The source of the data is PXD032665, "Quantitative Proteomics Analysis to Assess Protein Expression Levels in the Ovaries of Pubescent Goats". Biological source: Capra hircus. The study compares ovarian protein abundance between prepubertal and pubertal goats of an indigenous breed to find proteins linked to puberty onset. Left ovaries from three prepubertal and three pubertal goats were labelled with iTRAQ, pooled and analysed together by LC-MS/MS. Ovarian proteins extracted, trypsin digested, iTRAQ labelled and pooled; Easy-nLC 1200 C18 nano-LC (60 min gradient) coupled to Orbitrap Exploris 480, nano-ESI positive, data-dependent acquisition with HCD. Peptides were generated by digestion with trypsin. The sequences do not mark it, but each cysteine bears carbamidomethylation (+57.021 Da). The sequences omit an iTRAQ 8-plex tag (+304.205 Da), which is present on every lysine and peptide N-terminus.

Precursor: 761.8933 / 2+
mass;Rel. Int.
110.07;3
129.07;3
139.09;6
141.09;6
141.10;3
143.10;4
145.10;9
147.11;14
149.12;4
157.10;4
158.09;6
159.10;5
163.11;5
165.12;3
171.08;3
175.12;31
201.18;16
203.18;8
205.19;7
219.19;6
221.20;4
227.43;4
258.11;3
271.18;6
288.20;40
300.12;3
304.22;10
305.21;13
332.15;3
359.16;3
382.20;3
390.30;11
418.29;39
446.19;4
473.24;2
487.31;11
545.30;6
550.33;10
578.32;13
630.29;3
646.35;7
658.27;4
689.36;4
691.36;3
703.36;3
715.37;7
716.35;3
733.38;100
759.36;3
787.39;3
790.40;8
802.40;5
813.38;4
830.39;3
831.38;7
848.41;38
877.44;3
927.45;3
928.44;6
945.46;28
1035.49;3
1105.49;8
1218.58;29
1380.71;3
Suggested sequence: LCPN(deam)STGAEIR (confidence 99%)
PTMs: deamidation on N4 | Molecular formula: C56[13C]7H107N18[15N]O22S | Mass error: -2.9 ppm | Explained intensity: 69% | Cleavages seen: 9 of 10 | Organism: Capra hircus | Neutral mass: 1521.772 Da | Stretches of unproven order: A8-E9
Labelled peaks: 129.07 internal GA, 158.09 y1-NH3, 175.12 y1, 258.11 internal GAE, 271.18 y2-NH3, 288.20 y2, 300.12 internal PN(deam)S, 359.16 internal TGAE, 390.30 a1, 418.29 b1, 473.24 y9++, 545.30 y5, 550.33 a2, 578.32 b2, 646.35 y6, 715.37 y7-H2O, 716.35 y7-NH3, 733.38 y7, 790.40 b4, 830.39 y8-H2O, 831.38 y8-NH3, 848.41 y8, 877.44 b5, 927.45 y9-H2O, 928.44 y9-NH3, 945.46 y9, 1035.49 b7, 1105.49 y10, 1218.58 b9-NH3